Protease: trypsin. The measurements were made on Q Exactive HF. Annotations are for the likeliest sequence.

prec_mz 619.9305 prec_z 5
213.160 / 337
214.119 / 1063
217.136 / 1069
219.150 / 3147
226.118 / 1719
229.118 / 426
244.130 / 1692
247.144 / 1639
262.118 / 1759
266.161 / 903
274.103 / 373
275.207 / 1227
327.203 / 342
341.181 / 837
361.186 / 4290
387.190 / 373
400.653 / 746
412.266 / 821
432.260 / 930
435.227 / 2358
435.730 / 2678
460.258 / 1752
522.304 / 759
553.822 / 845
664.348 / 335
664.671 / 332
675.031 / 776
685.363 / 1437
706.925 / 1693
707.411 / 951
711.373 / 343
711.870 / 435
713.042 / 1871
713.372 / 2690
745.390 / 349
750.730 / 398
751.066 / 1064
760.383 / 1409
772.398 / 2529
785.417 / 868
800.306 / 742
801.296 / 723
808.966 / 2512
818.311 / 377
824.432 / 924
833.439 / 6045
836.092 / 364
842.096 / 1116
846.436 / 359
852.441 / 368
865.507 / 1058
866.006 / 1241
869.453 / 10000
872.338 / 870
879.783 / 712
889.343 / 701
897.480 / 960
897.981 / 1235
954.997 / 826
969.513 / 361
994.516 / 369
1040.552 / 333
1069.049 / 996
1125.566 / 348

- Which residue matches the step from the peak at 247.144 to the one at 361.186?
  Here the gap is 114.042, a match for asparagine (N) with its residue mass of 114.043.

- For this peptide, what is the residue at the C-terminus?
  K, that is, lysine.

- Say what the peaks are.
  219.150 [a2], 247.144 [b2], 274.103 [internal GDT], 275.207 [y2], 327.203 [internal NVL], 341.181 [internal DKP], 361.186 [b3], 412.266 [y3], 432.260 [a4], 460.258 [b4], 553.822 [y9^2], 711.373 [y12^2], 711.870 [y12^2 isotope], 713.042 [y18^3], 713.372 [y18^3 isotope], 745.390 [b7], 750.730 [y19^3], 824.432 [y14-H2O^2], 833.439 [y14^2], 846.436 [b8], 897.480 [y15^2], 897.981 [y15^2 isotope], 954.997 [y16^2], 1069.049 [y18^2]

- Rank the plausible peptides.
  VFNVLGDTIDLDKPFAEDAERQPIHKK
Certainty: 0.99
Likely co-fragmented peptide: TDDNAETAAVPSYSFIR (3+), giving 522.304 [y4], 685.363 [y5], 772.398 [y6], 818.311 [b8], 869.453 [y7]